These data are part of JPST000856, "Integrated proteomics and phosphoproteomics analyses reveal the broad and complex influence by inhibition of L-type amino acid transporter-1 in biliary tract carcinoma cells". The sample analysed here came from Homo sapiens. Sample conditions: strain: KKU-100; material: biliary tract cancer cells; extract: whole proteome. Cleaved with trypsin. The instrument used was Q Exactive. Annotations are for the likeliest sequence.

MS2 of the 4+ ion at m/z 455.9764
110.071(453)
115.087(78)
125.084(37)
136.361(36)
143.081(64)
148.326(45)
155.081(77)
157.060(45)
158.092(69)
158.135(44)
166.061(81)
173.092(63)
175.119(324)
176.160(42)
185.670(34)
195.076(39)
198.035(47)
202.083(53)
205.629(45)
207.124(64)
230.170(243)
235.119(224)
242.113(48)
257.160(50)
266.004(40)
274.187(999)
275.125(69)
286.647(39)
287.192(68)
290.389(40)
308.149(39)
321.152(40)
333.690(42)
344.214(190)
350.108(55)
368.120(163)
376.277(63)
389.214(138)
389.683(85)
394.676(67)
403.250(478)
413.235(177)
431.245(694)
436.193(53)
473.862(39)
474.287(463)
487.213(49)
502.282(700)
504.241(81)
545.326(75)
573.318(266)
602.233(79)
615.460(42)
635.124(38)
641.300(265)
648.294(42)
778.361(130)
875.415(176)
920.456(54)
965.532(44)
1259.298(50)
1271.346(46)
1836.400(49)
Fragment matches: 110.071 -> H immonium, 115.087 -> AA-CO internal, 143.081 -> AA internal, 155.081 -> AT-H2O internal, 158.092 -> y1-NH3, 173.092 -> AT internal, 175.119 -> y1, 202.083 -> SN internal, 207.124 -> PH-CO internal, 230.170 -> intact tag, 235.119 -> PH internal, 257.160 -> y2-NH3, 274.187 -> y2, 275.125 -> HH internal, 287.192 -> b1, 321.152 -> y5++, 344.214 -> b2, 368.120 -> HDN[Deamidated] internal, 389.214 -> y3, 389.683 -> y6++, 403.250 -> a3, 413.235 -> b3-H2O, 431.245 -> b3, 436.193 -> SNPH internal, 474.287 -> a4, 487.213 -> y4-NH3, 502.282 -> b4, 504.241 -> y4, 545.326 -> a5, 573.318 -> b5, 602.233 -> PHHDN[Deamidated] internal, 641.300 -> y5, 778.361 -> y6, 875.415 -> y7
Best match: [TMT6plex]-GGSAAATSNPHHDN[Deamidated]VR (confidence 0.99)
Modified residues: a TMT 6/10/11-plex tag on the N-terminus and deamidation on N14
Chemical formula: C71[13C]4H118N25[15N]O27
Calculated monoisotopic mass: 1819.8764 Da
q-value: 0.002
From protein: Mitochondrial fission factor (MFF, Q9GZY8)
Location: 256-271
Protein's organism: Homo sapiens
Precursor neutral mass: 1819.876 Da
Residues whose order the peaks leave open: A6-N9